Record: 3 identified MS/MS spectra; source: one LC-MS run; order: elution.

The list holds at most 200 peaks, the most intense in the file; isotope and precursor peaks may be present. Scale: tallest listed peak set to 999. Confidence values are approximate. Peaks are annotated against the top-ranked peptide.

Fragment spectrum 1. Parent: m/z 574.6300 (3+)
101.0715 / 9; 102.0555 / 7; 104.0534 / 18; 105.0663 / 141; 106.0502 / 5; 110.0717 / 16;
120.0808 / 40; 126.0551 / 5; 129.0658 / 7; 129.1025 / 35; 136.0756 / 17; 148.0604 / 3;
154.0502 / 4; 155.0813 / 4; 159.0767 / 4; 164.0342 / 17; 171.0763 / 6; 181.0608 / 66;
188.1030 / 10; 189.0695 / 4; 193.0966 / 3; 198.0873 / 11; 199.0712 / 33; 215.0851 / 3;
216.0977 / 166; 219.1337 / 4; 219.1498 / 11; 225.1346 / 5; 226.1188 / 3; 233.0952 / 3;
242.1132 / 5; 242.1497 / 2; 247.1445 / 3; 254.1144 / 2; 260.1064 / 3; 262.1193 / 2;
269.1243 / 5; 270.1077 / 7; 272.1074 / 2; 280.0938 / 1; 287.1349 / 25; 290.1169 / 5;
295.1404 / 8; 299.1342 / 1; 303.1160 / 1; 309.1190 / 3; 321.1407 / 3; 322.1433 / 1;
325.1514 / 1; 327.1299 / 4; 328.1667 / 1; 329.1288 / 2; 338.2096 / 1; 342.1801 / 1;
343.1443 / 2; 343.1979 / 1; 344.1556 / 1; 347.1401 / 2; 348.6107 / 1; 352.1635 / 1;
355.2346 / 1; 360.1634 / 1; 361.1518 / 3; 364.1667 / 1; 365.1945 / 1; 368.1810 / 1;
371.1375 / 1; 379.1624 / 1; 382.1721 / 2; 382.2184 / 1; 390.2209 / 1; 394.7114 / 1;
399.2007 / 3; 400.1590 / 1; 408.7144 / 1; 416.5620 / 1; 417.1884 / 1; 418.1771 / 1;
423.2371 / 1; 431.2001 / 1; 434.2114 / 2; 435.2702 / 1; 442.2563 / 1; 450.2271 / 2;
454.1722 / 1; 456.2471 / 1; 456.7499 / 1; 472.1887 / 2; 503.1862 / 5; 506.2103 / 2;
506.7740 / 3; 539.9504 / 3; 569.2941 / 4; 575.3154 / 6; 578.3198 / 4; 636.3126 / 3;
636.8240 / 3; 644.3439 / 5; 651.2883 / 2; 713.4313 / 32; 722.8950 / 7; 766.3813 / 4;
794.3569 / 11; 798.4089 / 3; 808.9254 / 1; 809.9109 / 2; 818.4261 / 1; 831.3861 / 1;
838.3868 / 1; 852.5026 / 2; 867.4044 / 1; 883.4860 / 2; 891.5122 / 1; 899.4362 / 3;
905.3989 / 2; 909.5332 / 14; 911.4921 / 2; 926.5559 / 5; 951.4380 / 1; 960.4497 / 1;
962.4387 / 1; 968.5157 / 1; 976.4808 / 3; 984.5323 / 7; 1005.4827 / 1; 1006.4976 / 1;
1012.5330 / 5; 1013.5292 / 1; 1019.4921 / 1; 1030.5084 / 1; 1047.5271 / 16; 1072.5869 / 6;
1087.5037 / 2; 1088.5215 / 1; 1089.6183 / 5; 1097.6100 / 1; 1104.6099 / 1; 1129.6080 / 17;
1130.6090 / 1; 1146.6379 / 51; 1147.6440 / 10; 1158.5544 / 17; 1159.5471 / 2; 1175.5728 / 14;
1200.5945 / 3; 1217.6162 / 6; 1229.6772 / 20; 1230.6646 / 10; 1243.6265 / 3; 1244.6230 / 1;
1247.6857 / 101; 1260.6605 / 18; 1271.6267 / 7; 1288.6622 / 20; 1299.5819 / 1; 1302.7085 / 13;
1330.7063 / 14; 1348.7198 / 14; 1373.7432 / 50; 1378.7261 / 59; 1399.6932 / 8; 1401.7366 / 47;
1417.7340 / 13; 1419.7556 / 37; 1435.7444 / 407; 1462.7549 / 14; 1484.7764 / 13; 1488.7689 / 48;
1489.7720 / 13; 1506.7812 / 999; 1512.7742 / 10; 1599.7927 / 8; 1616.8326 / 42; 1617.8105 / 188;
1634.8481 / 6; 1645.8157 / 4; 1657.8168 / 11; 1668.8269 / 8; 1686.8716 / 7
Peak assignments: 106.0502 = y1 +S | 219.1337 = y2 +I | 713.4313 = y6 | 435.2702 = y7++ +R | 926.5559 = y8 +G | 1089.6183 = y9 +Y | 1146.6379 = y10 +G | 1247.6857 = y11 +T | 1378.7261 = y12 +M | 1435.7444 = y13 +G | 1506.7812 = y14 +A | 1634.8481 = y15 +Q | 216.0977 = b2 +SQ | 287.1349 = b3 +A | 344.1556 = b4 +G | 1616.8326 = b15 | 808.9254 = b15++ | 852.5026 = y7-NH3 | 909.5332 = y8-NH3 | 1072.5869 = y9-NH3 | 1129.6080 = y10-NH3 | 1229.6772 = y11-H2O | 1230.6646 = y11-NH3 | 1417.7340 = y13-H2O | 1488.7689 = y14-H2O | 1617.8105 = y15-NH3 | 198.0873 = b2-H2O | 199.0712 = b2-NH3 | 269.1243 = b3-H2O | 270.1077 = b3-NH3 | 327.1299 = b4-NH3 | 1599.7927 = b15-NH3 | 188.1030 = a2 | 129.0658 = AG internal | 159.0767 = TG internal | 189.0695 = GM internal | 215.0851 = MT-H2O internal | 233.0952 = MT internal | 242.1497 = QI internal | 260.1064 = AGM internal | 272.1074 = GMT-H2O internal | 290.1169 = GMT internal | 347.1401 = GMTG internal | 355.2346 = QII internal | 361.1518 = AGMT internal | 379.1624 = TGYG internal | 382.2184 = PRQ internal | 434.2114 = GYGR internal | 101.0715 = imm. Q | 104.0534 = imm. M | 136.0756 = imm. Y | 1130.6090 = y10-NH3 isotope | 1147.6440 = y10 isotope | 1489.7720 = y14-H2O isotope
ID: SQAGMTGYGRPRQIIS (prob. 90%)
Precursor error: +0.2 ppm
Matched intensity: 73%
Precursor neutral mass: 1720.868 Da

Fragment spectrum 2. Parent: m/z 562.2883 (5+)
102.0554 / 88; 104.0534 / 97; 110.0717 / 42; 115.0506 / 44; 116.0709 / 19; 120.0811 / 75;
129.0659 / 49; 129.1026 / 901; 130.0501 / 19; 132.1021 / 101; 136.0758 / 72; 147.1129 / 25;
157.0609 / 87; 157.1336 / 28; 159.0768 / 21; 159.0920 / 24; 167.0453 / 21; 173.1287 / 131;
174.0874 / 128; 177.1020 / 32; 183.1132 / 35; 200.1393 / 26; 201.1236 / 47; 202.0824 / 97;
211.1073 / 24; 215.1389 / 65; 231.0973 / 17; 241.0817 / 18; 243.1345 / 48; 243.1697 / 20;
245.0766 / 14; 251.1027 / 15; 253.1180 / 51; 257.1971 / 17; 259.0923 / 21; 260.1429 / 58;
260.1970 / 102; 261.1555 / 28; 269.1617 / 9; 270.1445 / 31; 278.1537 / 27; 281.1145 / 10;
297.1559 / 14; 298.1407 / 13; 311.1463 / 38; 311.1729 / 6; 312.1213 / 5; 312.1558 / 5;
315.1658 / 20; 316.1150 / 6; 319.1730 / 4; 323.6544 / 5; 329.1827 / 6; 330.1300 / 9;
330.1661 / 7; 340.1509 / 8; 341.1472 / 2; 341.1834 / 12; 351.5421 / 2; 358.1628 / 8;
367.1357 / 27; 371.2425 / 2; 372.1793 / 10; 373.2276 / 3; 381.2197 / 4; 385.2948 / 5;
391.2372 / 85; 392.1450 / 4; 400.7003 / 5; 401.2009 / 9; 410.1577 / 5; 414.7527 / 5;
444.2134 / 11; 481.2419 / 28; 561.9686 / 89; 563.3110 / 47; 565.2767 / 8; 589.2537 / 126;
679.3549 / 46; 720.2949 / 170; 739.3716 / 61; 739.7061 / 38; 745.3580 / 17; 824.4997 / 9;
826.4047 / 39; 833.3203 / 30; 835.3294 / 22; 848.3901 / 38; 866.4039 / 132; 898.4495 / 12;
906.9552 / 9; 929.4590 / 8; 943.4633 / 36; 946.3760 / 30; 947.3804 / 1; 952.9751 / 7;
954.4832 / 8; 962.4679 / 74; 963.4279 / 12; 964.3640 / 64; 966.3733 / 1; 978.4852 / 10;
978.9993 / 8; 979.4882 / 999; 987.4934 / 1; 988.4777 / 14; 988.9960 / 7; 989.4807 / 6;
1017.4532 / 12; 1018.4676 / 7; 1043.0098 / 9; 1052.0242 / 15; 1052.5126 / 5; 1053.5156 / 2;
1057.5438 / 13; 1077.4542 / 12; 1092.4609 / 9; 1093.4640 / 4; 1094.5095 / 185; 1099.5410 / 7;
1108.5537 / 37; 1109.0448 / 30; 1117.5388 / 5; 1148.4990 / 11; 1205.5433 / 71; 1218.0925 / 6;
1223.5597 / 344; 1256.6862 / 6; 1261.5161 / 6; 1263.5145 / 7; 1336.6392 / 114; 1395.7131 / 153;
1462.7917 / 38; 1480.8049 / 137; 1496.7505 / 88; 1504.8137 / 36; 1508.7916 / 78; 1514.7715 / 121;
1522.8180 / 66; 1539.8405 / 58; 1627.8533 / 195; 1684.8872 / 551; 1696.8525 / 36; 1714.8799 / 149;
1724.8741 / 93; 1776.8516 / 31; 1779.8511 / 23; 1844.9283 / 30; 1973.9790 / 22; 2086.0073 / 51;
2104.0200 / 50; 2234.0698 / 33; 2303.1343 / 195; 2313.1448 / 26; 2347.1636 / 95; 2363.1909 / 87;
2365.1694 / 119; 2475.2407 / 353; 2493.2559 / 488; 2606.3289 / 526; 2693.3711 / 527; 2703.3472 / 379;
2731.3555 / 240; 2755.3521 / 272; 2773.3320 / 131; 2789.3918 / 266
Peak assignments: 132.1021 = y1 +L | 260.1970 = y2 +K | 391.2372 = y3 +M | 979.4882 = y8 | 1094.5095 = y9 +D | 1223.5597 = y10 +E | 1336.6392 = y11 +L | 1779.8511 = y15 | 679.3549 = y17+++ +KK | 2493.2559 = y21 | 2606.3289 = y22 +L | 2693.3711 = y23 +S | 202.0824 = b2 +NS | 315.1658 = b3 +L | 444.2134 = b4 +E | 243.1697 = y2-NH3 | 373.2276 = y3-H2O | 962.4679 = y8-NH3 | 481.2419 = y8-H2O++ | 1205.5433 = y10-H2O | 2347.1636 = y20-NH3 | 2475.2407 = y21-H2O | 297.1559 = b3-H2O | 298.1407 = b3-NH3 | 174.0874 = a2 | 173.1287 = SL-CO internal | 183.1132 = SL-H2O internal | 200.1393 = AK internal | 201.1236 = SL internal | 215.1389 = LE-CO internal | 231.0973 = EE-CO internal | 241.0817 = EE-H2O internal | 243.1345 = LE internal | 245.0766 = ED internal | 257.1971 = KK internal | 259.0923 = EE internal | 260.1429 = MK internal | 311.1729 = EAK-H2O internal | 312.1213 = EEA-H2O internal | 312.1558 = SLE-H2O internal | 316.1150 = EDA internal | 329.1827 = EAK internal | 330.1300 = EEA internal | 330.1661 = SLE internal | 340.1509 = LED-H2O internal | 358.1628 = LED internal | 372.1793 = LEE internal | 385.2948 = KKK internal | 102.0554 = imm. E | 104.0534 = imm. M
ID: NSLEEAKKKKEDALEDTRDSEMKL (prob. 99%)
Precursor error: +1.2 ppm
Matched intensity: 44%
Precursor neutral mass: 2806.405 Da

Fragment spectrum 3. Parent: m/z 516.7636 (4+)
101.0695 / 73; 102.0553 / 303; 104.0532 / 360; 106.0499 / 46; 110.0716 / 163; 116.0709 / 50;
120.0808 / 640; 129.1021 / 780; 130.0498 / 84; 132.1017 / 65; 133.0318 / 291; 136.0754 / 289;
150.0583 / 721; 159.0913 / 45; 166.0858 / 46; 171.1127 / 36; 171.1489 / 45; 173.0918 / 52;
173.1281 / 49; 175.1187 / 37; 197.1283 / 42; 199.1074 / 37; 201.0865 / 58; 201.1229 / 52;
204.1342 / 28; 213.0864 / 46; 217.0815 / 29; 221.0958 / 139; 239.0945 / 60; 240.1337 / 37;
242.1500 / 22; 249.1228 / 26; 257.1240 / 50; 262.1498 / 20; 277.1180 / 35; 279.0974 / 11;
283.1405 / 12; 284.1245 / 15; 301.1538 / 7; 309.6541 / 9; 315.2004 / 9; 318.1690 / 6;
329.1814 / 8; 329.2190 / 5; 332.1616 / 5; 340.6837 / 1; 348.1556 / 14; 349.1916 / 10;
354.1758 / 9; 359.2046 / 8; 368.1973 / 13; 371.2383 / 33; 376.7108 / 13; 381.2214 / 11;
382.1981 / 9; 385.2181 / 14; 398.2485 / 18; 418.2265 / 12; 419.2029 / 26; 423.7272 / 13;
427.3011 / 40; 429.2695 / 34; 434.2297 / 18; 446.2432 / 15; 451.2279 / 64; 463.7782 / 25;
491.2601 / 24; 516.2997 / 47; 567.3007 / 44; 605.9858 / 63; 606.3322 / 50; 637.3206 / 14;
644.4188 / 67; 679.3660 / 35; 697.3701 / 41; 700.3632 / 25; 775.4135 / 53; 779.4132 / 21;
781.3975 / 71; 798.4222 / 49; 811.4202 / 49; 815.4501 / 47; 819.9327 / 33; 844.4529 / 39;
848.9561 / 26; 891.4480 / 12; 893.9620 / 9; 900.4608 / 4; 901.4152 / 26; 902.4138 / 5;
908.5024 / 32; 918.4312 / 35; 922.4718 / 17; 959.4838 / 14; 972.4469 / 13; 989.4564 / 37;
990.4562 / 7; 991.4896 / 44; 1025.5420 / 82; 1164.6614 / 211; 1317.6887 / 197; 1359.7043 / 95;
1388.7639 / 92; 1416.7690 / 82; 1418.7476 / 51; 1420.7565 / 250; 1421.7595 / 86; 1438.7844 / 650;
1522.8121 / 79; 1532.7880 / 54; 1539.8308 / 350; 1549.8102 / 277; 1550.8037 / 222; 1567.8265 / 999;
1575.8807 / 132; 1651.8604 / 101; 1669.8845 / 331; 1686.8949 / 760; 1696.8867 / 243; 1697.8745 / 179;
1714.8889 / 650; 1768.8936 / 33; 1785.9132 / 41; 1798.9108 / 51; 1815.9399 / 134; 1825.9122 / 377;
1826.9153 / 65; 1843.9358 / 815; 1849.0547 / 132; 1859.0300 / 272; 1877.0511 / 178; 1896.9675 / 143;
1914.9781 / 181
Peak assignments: 150.0583 = y1 +M | 221.0958 = y2 +A | 242.1500 = b2 +QI | 398.2485 = b3 +R | 697.3701 = b6 +QGN | 349.1916 = b6++ | 798.4222 = b7 +T | 1438.7844 = b12 | 1567.8265 = b13 +E | 1714.8889 = b14 +F | 1843.9358 = b15 +E | 922.4718 = b15++ | 1914.9781 = b16 +A | 959.4838 = y16-H2O++ | 381.2214 = b3-NH3 | 679.3660 = b6-H2O | 781.3975 = b7-NH3 | 908.5024 = b8-H2O | 1420.7565 = b12-H2O | 1549.8102 = b13-H2O | 775.4135 = b13-H2O++ | 1696.8867 = b14-H2O | 848.9561 = b14-H2O++ | 1825.9122 = b15-H2O | 1896.9675 = b16-H2O | 101.0695 = a1 | 1539.8308 = a13 | 1686.8949 = a14 | 1815.9399 = a15 | 173.0918 = EA-CO internal | 201.0865 = EA internal | 249.1228 = EF-CO internal | 277.1180 = EF internal | 348.1556 = FEA internal | 385.2181 = RID internal | 102.0553 = imm. E | 104.0532 = imm. M | 120.0808 = imm. F | 1421.7595 = b12-H2O isotope | 1550.8037 = b13-H2O isotope | 1826.9153 = b15-H2O isotope
ID: QIRQGNTKQRIDEFEAM (prob. 99%)
Precursor error: +1.7 ppm
Matched intensity: 60%
Precursor neutral mass: 2063.025 Da

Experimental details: The analysed material came from Mus musculus. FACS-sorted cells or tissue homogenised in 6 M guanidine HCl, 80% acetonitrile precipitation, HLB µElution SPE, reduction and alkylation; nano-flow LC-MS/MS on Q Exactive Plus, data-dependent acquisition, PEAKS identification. A protease was not used on the sample before the peptides were measured.